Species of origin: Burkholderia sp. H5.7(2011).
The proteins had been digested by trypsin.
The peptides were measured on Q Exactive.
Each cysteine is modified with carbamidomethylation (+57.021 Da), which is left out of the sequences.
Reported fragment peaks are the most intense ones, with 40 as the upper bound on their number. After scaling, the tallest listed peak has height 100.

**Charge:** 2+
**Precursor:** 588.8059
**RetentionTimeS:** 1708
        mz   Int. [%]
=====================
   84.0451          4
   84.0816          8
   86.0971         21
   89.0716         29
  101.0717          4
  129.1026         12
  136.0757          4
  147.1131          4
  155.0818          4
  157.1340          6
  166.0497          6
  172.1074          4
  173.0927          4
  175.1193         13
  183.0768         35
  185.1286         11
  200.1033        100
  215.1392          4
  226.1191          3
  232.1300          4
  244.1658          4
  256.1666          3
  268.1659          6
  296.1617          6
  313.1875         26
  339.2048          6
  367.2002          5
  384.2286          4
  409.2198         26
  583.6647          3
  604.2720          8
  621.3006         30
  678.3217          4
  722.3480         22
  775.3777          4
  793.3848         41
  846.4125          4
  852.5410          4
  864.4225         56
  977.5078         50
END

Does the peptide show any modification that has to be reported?
No modification to report.

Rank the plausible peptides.
AQLAATPDAYR [near certain, 99%]

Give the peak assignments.
m/z 84.0451: Imm-Q-17
m/z 86.0971: Imm-L/I
m/z 101.0717: Imm-Q
m/z 136.0757: Imm-Y
m/z 155.0818: int. AT-18
m/z 157.1340: int. LA-28
m/z 172.1074: a2
m/z 173.0927: int. AT
m/z 175.1193: y1
m/z 183.0768: b2-17
m/z 185.1286: int. LA
m/z 200.1033: b2
m/z 256.1666: int. LAA
m/z 296.1617: b3-17
m/z 313.1875: b3
m/z 367.2002: b4-17
m/z 384.2286: b4
m/z 409.2198: y3
m/z 604.2720: y5-17
m/z 621.3006: y5
m/z 722.3480: y6
m/z 775.3777: y7-18
m/z 793.3848: y7
m/z 846.4125: y8-18
m/z 864.4225: y8
m/z 977.5078: y9

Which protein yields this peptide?
Transposase (WI38_27675, A0A117YC94, Burkholderia ubonensis), residues 128 to 138.